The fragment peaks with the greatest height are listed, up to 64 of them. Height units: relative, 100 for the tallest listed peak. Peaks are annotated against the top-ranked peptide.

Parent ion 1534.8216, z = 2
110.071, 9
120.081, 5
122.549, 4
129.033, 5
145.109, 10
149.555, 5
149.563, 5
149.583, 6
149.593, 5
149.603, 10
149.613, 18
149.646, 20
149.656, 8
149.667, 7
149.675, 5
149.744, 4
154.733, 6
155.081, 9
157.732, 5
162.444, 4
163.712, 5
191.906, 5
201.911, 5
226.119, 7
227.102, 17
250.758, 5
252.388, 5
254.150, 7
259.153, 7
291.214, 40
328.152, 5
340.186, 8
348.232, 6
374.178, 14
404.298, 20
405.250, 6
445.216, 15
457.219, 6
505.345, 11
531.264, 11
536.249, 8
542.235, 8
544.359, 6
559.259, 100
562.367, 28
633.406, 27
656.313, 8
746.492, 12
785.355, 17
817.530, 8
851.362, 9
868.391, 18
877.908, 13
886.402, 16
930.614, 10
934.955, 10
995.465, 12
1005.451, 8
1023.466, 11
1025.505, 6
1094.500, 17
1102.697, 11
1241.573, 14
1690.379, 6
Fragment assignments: 110.071 imm(H), 120.081 imm(F), 145.109 cleaved tag, 227.102 internal-PE, 259.153 b1, 291.214 y1, 328.152 internal-PET, 340.186 internal-PEI, 374.178 b2, 404.298 y2, 445.216 b3, 457.219 internal-THAF, 505.345 y3, 531.264 a4, 536.249 internal-PETHA, 542.235 b4-NH3, 544.359 y4-H2O, 559.259 b4, 562.367 y4, 633.406 y5, 656.313 b5, 746.492 y6, 785.355 b6, 817.530 y7, 868.391 b7-H2O, 877.908 b15²⁺, 886.402 b7, 930.614 y8, 995.465 a8, 1005.451 b8-H2O, 1023.466 b8, 1025.505 b18-H2O²⁺, 1094.500 b9, 1102.697 y10, 1241.573 b10
Ranked matches:
- [+144.1021]-NDANPETHAFVTSPEIVTALAIAGTLK[+144.1021] - very high, 99%
Modifications: an iTRAQ 4-plex tag on the N-terminus and an iTRAQ 4-plex tag on K27
Calculated mass: 3067.6433 Da
Share of listed intensity explained: 73%
Order taken from the database: V11-E15, I16-V17, T18-A19

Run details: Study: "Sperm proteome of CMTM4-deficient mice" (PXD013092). The biological source of the sample is Mus musculus. Proteins were cut into peptides with trypsin. Recorded on Q Exactive.